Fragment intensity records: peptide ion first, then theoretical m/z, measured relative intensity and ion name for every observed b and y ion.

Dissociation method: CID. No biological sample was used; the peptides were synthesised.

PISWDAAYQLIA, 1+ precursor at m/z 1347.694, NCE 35
484.255 0.010 [b_4], 599.282 0.120 [b_5]
607.345 0.120 [y_5], 670.320 0.040 [b_6]
741.357 0.100 [b_7], 904.420 0.150 [b_8]
1032.479 0.270 [b_9], 1050.526 0.030 [y_9]
1137.557 0.020 [y_10], 1145.563 0.780 [b_10]
1258.647 1.000 [b_11]

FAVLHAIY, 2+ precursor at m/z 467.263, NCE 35
182.081 0.480 [y_1], 219.113 0.180 [b_2]
295.165 0.040 [y_2], 318.181 0.040 [b_3]
320.184 0.220 [b_6(2+)], 358.211 0.020 [y_6(2+)]
376.726 0.160 [b_7(2+)], 431.265 0.010 [b_4]
503.261 0.040 [y_4], 568.324 0.040 [b_5]
616.345 0.130 [y_5], 639.361 0.090 [b_6]
715.414 0.320 [y_6], 752.445 1.000 [b_7]
786.451 0.040 [y_7]

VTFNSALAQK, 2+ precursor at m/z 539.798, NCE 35
201.123 0.220 [b_2], 275.171 0.070 [y_2]
346.208 0.290 [y_3], 439.740 0.480 [y_8(2+)]
459.293 0.180 [y_4], 462.235 0.100 [b_4]
490.264 0.160 [y_9(2+)], 530.330 0.680 [y_5]
549.267 0.010 [b_5], 617.362 0.320 [y_6]
620.304 0.030 [b_6], 731.405 0.350 [y_7]
733.388 0.100 [b_7], 804.425 0.040 [b_8]
878.473 1.000 [y_8], 932.484 0.100 [b_9]
979.521 0.110 [y_9]

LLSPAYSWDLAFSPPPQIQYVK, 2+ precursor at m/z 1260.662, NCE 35
537.303 0.020 [y_4], 650.387 0.010 [y_5]
875.499 0.020 [y_7], 918.472 0.010 [b_8]
972.551 0.070 [y_8], 1033.499 0.040 [b_9]
1069.604 1.000 [y_9], 1104.062 0.040 [y_19(2+)]
1146.583 0.040 [b_10], 1147.578 0.050 [y_20(2+)]
1156.636 0.300 [y_10], 1217.620 0.070 [b_11]
1303.704 0.150 [y_11], 1364.688 0.090 [b_12]
1374.742 0.100 [y_12], 1451.721 0.250 [b_13]
1487.826 0.040 [y_13], 1548.773 0.020 [b_14]
1602.853 0.040 [y_14], 1788.932 0.020 [y_15]
1875.964 0.020 [y_16], 1984.021 0.010 [b_18]

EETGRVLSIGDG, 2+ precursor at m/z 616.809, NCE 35
191.066 0.059 [y_2], 248.088 0.341 [y_3]
259.092 0.059 [b_2], 360.140 0.012 [b_3]
361.172 0.306 [y_4], 408.732 0.024 [y_8(2+)]
436.727 0.024 [b_8(2+)], 448.204 0.871 [y_5]
487.767 0.106 [y_10(2+)], 493.269 0.141 [b_9(2+)]
521.780 0.071 [b_10(2+)], 552.288 0.094 [y_11(2+)]
561.288 0.294 [y_6], 573.263 0.118 [b_5]
579.293 0.447 [b_11(2+)], 660.356 0.094 [y_7]
672.331 0.141 [b_6], 785.415 1.000 [b_7]
816.457 0.047 [y_8], 872.447 0.306 [b_8]
873.479 0.224 [y_9], 974.527 0.200 [y_10]
985.531 0.718 [b_9], 1042.553 0.094 [b_10]

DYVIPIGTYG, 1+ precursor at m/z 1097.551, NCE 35
378.166 0.020 [b_3], 491.250 0.030 [b_4]
588.303 0.020 [b_5], 607.309 1.000 [y_6]
701.387 0.040 [b_6], 720.393 0.120 [y_7]
758.408 0.050 [b_7], 819.461 0.010 [y_8]
859.456 0.190 [b_8], 1022.519 0.480 [b_9]